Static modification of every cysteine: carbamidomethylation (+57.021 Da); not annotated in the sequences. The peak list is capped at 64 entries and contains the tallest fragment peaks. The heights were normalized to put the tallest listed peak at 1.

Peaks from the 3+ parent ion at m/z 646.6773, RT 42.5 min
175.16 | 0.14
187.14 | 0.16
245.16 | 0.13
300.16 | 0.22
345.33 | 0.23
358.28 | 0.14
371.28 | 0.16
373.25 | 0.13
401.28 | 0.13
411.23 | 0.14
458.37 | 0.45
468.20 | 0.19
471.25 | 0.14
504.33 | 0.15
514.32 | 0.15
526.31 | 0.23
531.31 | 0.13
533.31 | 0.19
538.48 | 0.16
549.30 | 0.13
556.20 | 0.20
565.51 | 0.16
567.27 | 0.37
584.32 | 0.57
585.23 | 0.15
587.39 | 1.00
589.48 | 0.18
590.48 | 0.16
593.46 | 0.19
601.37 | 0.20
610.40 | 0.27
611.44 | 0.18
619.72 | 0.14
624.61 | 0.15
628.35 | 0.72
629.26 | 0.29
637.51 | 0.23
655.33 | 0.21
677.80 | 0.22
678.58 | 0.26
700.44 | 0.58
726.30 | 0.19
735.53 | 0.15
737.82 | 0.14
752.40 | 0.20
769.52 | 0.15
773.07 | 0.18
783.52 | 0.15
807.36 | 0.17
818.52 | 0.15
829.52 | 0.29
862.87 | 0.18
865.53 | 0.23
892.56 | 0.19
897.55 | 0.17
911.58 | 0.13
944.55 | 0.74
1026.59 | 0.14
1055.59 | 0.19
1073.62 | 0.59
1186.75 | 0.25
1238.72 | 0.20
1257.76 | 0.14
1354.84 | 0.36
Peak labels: y5 = 587.39, y8 = 944.55, y9 = 1073.62, y6 = 700.44, b6 = 584.32, y4 = 458.37, b6-NH3 = 567.27, y12 = 1354.84, y7 = 829.52, y10 = 1186.75, y3 = 345.33, b9 = 865.53, y12^2 = 677.80, b3 = 300.16, b8 = 752.40, b12 = 1238.72, y9-H2O = 1055.59, b2 = 187.14, b4 = 371.28, b6 M+1 = 585.23, y11 = 1257.76, y1 = 175.16
Sequence: DALANVPAIEDEIELAVR
Chance of being right: 99%
Alternative assignments: none in contention
Mods: none
Intensity explained: 49%
Bond coverage: 14 of 17

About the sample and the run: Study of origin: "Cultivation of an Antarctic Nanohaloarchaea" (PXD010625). Recorded for this sample: run type: fraction series; organism: Candidatus Nanohaloarchaeum antarcticus with Halorubrum lacusprofundi (enrichment co-culture); material: cells (whole cell protein extract); extract: SDS-PAGE gel slice, in-gel trypsin digest; fraction: gel slice 95-175 kDa. The proteins were cleaved with trypsin. Analysis was carried out on Orbitrap Fusion Lumos. Fragment tolerance: 0.5 m/z.